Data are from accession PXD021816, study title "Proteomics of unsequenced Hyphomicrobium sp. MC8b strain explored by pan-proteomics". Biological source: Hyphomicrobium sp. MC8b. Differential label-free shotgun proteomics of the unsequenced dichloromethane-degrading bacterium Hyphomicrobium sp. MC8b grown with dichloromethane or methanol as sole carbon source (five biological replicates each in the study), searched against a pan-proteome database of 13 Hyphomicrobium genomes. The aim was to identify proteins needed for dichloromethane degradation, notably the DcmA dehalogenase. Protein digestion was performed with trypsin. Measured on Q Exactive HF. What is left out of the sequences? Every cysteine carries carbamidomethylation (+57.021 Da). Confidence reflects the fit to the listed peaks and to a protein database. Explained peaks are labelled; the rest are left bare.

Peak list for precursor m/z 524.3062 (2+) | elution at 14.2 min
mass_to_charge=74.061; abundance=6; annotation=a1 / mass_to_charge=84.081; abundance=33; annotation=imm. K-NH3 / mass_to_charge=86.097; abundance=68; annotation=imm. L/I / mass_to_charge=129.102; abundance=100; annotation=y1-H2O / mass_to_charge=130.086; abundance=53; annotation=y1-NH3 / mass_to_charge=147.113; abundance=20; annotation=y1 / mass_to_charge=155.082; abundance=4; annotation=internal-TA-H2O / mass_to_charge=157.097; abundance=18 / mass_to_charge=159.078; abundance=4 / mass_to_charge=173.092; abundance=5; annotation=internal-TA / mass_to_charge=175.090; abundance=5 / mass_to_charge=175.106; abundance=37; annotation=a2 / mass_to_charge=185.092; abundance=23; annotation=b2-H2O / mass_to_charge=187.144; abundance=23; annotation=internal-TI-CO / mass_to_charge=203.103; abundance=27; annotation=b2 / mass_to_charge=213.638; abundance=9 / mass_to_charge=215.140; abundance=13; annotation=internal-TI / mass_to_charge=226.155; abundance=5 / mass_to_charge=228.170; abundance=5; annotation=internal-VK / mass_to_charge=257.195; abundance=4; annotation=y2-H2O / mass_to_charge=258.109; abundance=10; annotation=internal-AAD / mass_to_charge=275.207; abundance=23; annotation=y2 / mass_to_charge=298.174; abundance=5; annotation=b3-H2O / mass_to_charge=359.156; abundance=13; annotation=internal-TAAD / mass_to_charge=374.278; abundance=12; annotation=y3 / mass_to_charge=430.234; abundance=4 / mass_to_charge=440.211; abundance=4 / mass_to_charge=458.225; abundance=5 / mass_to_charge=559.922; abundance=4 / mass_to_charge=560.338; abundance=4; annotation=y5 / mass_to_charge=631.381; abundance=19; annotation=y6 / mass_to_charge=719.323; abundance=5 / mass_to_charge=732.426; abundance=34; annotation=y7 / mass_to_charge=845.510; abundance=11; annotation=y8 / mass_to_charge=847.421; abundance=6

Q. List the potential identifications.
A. TTITAADVKK - firm